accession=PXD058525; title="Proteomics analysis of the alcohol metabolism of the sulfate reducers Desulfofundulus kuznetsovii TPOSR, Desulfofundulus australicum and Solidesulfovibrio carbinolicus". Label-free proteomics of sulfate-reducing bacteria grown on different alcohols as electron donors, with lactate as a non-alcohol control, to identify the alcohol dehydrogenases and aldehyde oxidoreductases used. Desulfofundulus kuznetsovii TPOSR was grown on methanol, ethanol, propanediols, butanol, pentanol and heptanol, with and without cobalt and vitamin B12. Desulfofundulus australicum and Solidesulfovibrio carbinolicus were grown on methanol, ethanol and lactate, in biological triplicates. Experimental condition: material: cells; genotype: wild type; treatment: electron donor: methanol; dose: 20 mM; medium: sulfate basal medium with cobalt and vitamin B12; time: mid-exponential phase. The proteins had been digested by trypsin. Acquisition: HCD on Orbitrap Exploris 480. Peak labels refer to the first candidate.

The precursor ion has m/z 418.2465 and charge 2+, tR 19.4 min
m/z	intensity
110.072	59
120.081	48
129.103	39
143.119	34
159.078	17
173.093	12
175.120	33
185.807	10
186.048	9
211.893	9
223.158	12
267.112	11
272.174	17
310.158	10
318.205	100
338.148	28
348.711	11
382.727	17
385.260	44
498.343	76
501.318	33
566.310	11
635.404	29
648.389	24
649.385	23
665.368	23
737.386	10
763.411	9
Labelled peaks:
m/z 175.120: y1
m/z 272.174: y2
m/z 385.260: y3
m/z 498.343: y4
m/z 635.404: y5
m/z 318.205: y5(2+)
m/z 382.727: y6(2+)
m/z 338.148: b3
m/z 173.093: a2
m/z 267.112: int EH
m/z 110.072: immonium H
Best hit: AEHLLPR, high, 99%
Precursor mass error: +8.7 ppm; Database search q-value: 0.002